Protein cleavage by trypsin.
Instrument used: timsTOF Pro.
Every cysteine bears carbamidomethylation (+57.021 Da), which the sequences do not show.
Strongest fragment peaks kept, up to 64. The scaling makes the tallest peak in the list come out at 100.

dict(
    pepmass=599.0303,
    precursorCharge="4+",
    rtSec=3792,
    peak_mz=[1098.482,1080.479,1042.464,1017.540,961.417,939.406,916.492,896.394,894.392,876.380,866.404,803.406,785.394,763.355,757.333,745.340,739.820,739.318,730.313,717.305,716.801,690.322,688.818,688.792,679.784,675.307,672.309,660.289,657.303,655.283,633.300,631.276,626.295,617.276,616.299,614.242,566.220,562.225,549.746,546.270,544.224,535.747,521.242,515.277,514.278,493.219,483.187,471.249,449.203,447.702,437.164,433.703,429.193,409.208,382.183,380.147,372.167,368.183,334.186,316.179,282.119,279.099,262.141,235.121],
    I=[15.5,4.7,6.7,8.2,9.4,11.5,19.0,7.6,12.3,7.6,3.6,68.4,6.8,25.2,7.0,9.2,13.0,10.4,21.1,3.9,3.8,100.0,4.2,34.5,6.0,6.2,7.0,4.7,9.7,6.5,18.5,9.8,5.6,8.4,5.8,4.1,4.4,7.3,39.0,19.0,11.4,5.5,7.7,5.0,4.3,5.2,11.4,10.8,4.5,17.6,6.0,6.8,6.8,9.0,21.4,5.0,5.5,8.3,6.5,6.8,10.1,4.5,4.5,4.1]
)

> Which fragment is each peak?
262.141 [y2+] | 409.208 [y3+] | 546.270 [y4+] | 633.300 [y5+] | 690.322 [y6+] | 803.406 [y7+] | 916.492 [y8+] | 1017.540 [y9+] | 235.121 [b2+] | 334.186 [b3+] | 471.249 [b4+] | 763.355 [b6+] | 382.183 [b6++] | 894.392 [b7+] | 447.702 [b7++] | 521.242 [b8++] | 1098.482 [b9+] | 549.746 [b9++] | 631.276 [b10++] | 688.792 [b11++] | 739.318 [b12++] | 493.219 [b12+++] | 672.309 [y6-H2O+] | 785.394 [y7-H2O+] | 316.179 [b3-H2O+] | 616.299 [b5-H2O+] | 745.340 [b6-H2O+] | 876.380 [b7-H2O+] | 1080.479 [b9-H2O+] | 679.784 [b11-H2O++] | 730.313 [b12-H2O++] | 866.404 [a7+] | 279.099 [int. YD] | 282.119 [int. GSH] | 372.167 [int. SHF] | 380.147 [int. YDT] | 429.193 [int. GSHF] | 483.187 [int. FGYD] | 626.295 [int. PVHYE] | 757.333 [int. PVHYEM] | 739.820 [b12++ iso1]

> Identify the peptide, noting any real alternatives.
- HPVHYEMFGYDTLIGSHFDK [very strong, 99%]

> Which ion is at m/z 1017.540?
m/z 1017.540 = y9+; the last 9 residues (TLIGSHFDK), charge 1+.

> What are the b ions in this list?
b2, b3, b4, b6, b7, b8, b9, b10, b11 and b12.